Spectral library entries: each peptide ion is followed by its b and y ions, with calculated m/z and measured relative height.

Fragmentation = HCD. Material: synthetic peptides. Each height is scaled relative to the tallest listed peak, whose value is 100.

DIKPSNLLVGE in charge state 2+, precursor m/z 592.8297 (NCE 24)
148.060|27 = y1
205.082|100 = y2
229.118|17 = b2
304.150|63 = y3
357.213|12 = b3
384.716|15 = b7^2
417.234|10 = y4
441.258|88 = b8^2
490.792|46 = b9^2
519.303|15 = b10^2
530.318|4 = y5
655.341|10 = b6
768.425|48 = b7
828.446|23 = y8
881.509|96 = b8
956.541|17 = y9
980.578|60 = b9
1037.599|12 = b10

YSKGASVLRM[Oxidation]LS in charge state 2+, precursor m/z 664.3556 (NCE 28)
219.134|2 = y2
251.103|10 = b2
366.169|3 = y3
379.198|14 = b3
436.219|10 = b4
481.775|4 = b9^2
507.256|8 = b5
522.270|11 = y4
539.308|100 = y10^2
555.292|14 = b10^2
582.824|45 = y11^2
594.288|5 = b6
611.834|48 = b11^2
635.354|17 = y5
693.357|6 = b7
734.423|11 = y6
806.441|3 = b8
821.455|29 = y7
892.492|15 = y8
949.514|72 = y9
962.542|3 = b9
1077.609|7 = y10
1164.641|2 = y11

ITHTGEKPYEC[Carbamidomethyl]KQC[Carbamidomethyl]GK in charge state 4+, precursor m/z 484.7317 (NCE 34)
147.113|12 = y1
204.134|19 = y2
215.139|14 = b2
246.615|1 = y4^2
310.663|2 = y5^2
352.198|10 = b3
364.165|39 = y3
390.507|33 = y9^3
390.678|26 = y6^2
433.206|2 = y10^3
453.246|4 = b4
455.199|5 = y7^2
492.223|23 = y4
495.227|5 = y12^3
510.267|4 = b5
514.264|1 = b9^2
528.910|18 = y13^3
536.731|31 = y8^2
574.596|55 = y14^3
578.264|5 = b14^3
585.258|100 = y9^2
597.271|8 = b15^3
608.279|43 = y15^3
620.318|18 = y5
639.310|11 = b6
649.305|20 = y10^2
658.801|2 = b11^2
713.826|3 = y11^2
742.337|29 = y12^2
767.405|4 = b7
780.349|30 = y6
792.861|71 = y13^2
909.392|25 = y7
1072.455|15 = y8
1156.563|1 = b10
1169.508|35 = y9

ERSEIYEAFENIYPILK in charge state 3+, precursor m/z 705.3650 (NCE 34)
147.113|17 = y1
260.197|28 = y2
286.151|3 = b2
373.281|5 = y3
454.211|7 = b7^2
470.334|100 = y4
489.730|5 = b8^2
502.226|22 = b4
563.264|3 = b9^2
615.310|40 = b5
633.397|51 = y5
741.349|3 = b12^2
746.481|14 = y6
750.393|5 = y12^2
778.373|37 = b6
860.524|30 = y7
907.416|67 = b7
978.453|74 = b8
989.567|21 = y8
1125.521|15 = b9
1136.635|7 = y9
1207.672|3 = y10
1254.564|8 = b10
1368.607|12 = b11

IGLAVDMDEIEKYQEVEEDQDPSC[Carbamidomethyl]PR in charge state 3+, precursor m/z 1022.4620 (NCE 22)
272.172|45 = y2
355.234|25 = b4
454.302|20 = b5
616.287|100 = y5
731.314|35 = y6
803.395|15 = b14^2
859.373|25 = y7
867.916|20 = b15^2
917.451|20 = b16^2
944.439|15 = b9
974.400|45 = y8
981.972|15 = b17^2
1004.931|20 = y16^2
1046.493|20 = b18^2
1103.442|40 = y9
1104.007|20 = b19^2
1183.508|15 = y19^2
1186.566|15 = b11
1225.549|35 = b21^2
1232.485|40 = y10
1249.028|20 = y20^2
1306.542|60 = y21^2
1356.076|25 = y22^2
1391.595|15 = y23^2

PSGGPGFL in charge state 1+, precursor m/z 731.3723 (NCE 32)
132.102|2 = y1
185.092|9 = b2
242.114|7 = b3
279.170|29 = y2
299.135|32 = b4
336.192|6 = y3
396.188|7 = b5
433.245|100 = y4
453.209|25 = b6
490.266|21 = y5
547.287|11 = y6
600.278|43 = b7
634.320|8 = y7

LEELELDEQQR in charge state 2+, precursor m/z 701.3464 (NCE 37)
175.119|18 = y1
243.134|100 = b2
303.178|8 = y2
372.177|42 = b3
431.236|17 = y3
485.261|4 = b4
560.279|52 = y4
614.303|2 = b5
675.306|44 = y5
788.390|59 = y6
917.432|62 = y7
1030.516|36 = y8
1159.559|35 = y9
1288.602|6 = y10

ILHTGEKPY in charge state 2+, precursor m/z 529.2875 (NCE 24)
182.081|1 = y1
227.175|6 = b2
279.134|23 = y2
364.234|20 = b3
416.203|100 = y7^2
438.751|6 = b8^2
465.282|8 = b4
472.745|16 = y8^2
522.303|1 = b5
536.271|1 = y4
593.293|12 = y5
651.346|4 = b6
694.341|25 = y6
779.441|16 = b7
831.400|18 = y7
944.484|2 = y8

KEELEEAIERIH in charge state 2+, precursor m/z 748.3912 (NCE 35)
156.077|100 = y1
258.145|22 = b2
269.161|13 = y2
387.187|24 = b3
425.262|25 = y3
500.271|10 = b4
554.305|31 = y4
555.301|7 = y9^2
614.314|19 = b10^2
619.822|5 = y10^2
629.314|9 = b5
667.389|32 = y5
670.856|8 = b11^2
738.426|70 = y6
758.357|6 = b6
829.394|8 = b7
867.468|71 = y7
942.478|5 = b8
996.511|72 = y8
1071.520|3 = b9
1109.595|46 = y9
1227.622|10 = b10
1238.638|39 = y10
1340.706|5 = b11
1367.680|27 = y11